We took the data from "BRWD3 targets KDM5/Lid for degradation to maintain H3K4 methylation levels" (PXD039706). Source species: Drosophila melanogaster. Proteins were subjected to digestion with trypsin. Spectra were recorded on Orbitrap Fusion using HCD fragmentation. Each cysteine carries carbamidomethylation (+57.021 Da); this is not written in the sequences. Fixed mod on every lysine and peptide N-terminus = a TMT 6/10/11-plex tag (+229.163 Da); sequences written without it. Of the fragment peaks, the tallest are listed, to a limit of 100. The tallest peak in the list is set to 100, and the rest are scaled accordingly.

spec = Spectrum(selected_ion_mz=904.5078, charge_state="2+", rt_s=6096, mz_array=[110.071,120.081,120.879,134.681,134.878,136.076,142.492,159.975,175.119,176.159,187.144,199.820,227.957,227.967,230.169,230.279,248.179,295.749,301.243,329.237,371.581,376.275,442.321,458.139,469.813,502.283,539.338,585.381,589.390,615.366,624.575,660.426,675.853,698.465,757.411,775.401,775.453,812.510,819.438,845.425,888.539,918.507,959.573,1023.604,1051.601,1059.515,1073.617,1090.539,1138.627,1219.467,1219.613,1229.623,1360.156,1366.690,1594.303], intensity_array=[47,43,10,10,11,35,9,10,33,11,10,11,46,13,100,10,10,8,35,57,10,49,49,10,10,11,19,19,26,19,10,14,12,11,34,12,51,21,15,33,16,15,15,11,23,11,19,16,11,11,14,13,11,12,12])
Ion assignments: {"Imm-F": 120.081, "Imm-Y": 136.076, "intact tag": 230.169, "a1": 301.243, "b1": 329.237, "y1": 376.275, "b2": 442.321, "y2": 539.338, "b3": 589.390, "b4": 660.426, "y4": 757.411, "b5": 775.453, "b6": 888.539, "a7": 1023.604, "b7": 1051.601, "b8": 1138.627, "y8": 1219.613, "y9": 1366.690}
Rank 1: VLFADLYSMYK
Probability correct: 99%
Elemental formula: C81[13C]8H136N14[15N]2O21S | Calculated monoisotopic mass: 1806.9996 Da | Precursor error: +0.8 ppm | Intensity explained: 51% | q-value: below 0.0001 | Species: Drosophila melanogaster